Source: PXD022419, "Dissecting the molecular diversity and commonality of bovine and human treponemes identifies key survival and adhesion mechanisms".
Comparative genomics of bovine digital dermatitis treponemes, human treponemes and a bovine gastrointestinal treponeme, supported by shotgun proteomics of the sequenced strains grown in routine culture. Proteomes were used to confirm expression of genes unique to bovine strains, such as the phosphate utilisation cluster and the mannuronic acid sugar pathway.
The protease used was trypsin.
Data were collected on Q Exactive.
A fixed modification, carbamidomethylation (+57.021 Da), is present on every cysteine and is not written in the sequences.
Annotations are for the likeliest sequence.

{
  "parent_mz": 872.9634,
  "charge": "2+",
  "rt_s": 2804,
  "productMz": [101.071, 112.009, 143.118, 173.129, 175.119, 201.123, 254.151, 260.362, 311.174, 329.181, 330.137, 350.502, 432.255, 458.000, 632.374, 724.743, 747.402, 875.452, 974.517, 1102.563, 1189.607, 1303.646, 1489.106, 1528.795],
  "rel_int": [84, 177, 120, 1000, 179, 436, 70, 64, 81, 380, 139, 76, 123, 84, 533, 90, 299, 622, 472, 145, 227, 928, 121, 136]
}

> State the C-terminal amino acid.
Arginine, written R.

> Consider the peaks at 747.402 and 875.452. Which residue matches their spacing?
Between the peaks lies a gap of 128.050, matching glutamine (Q), for which the residue mass is 128.059.

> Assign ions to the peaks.
y1 +R	175.119
y4 +SGI	432.255
y6 +SL	632.374
y7 +D	747.402
y8 +Q	875.452
y9 +V	974.517
y10 +Q	1102.563
y11 +S	1189.607
y12 +N	1303.646
b2 +TV	201.123
b4 +AG	329.181
b3-H2O	254.151
b4-H2O	311.174
a2	173.129
int. NSQ	330.137
Q immonium	101.071

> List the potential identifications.
TVAGINSQVQDSLSGIR
Posterior probability: 99%
Runners-up: none close

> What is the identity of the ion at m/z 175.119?
m/z 175.119 is labelled y1, which refers to the last residue (R), charge 1+.

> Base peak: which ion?
m/z 173.129: a2, the first 2 residues (TV), charge 1+, minus CO.

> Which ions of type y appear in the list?
y1, y4, y6, y7, y8, y9, y10, y11 and y12.

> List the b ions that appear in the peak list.
b2 and b4.